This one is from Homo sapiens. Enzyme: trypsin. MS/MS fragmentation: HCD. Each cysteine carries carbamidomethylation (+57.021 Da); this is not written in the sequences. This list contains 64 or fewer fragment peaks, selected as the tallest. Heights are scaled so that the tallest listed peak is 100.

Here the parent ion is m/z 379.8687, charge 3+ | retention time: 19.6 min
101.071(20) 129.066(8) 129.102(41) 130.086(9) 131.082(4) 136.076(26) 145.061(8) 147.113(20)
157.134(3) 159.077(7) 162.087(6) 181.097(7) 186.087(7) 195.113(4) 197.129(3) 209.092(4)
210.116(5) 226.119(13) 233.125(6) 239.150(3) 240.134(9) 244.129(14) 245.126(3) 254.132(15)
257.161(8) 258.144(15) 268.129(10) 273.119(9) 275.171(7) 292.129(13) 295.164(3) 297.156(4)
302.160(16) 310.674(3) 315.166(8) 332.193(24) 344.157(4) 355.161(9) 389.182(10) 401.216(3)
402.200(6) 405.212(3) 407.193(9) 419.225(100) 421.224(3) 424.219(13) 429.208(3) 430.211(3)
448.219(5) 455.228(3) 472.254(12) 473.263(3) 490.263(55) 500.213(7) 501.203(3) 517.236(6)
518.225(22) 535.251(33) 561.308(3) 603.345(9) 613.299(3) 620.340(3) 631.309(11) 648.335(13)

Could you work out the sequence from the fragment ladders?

The neutral mass is 1136.584 Da for the 3+ precursor at m/z 379.8687.

Start at 19.018 (water plus a proton) and follow the y series from the C-terminus:
y1 147.113: +128.095 = K
y2 275.171: +128.058 = Q
y3 332.193: +57.022 = G
y4 419.225: +87.032 = S
y5 490.263: +71.038 = A
y6 603.345: +113.082 = L/I
The whole peptide (MH+) lies 534.25 above the last y ion, matching an unresolved gap

b ladder, starting at 1.007 for a proton, read from the N-terminus:
b2 244.129: +243.122 = a gap that could be D + K, or R + S
b3 407.193: +163.064 = Y
b4 535.251: +128.058 = Q
b5 648.335: +113.084 = L/I

So far the sequence reads <243.122>YQLASGQK, with masses in place of the unread parts. I and L are not distinguished.

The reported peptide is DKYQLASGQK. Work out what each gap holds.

- DK: calculated 243.122, observed 243.122
The peptide's calculated mass is 1136.583 Da.

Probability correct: 0.99
Peak annotations: 101.071 (imm Q), 129.102 (y1-H2O), 130.086 (y1-NH3), 131.082 (int. AS-CO), 136.076 (imm Y), 145.061 (int. SG), 147.113 (y1), 159.077 (int. AS), 186.087 (int. GQ), 210.116 (y4++), 226.119 (b2-H2O), 244.129 (b2), 257.161 (y2-H2O), 258.144 (y2-NH3), 268.129 (b4++), 273.119 (int. SGQ), 275.171 (y2), 292.129 (int. YQ), 315.166 (y3-NH3), 332.193 (y3), 344.157 (int. ASGQ), 389.182 (b3-H2O), 401.216 (y4-H2O), 402.200 (y4-NH3), 405.212 (int. YQL), 407.193 (b3), 419.225 (y4), 472.254 (y5-H2O), 490.263 (y5), 517.236 (b4-H2O), 518.225 (b4-NH3), 535.251 (b4), 603.345 (y6), 620.340 (a5), 631.309 (b5-NH3), 648.335 (b5)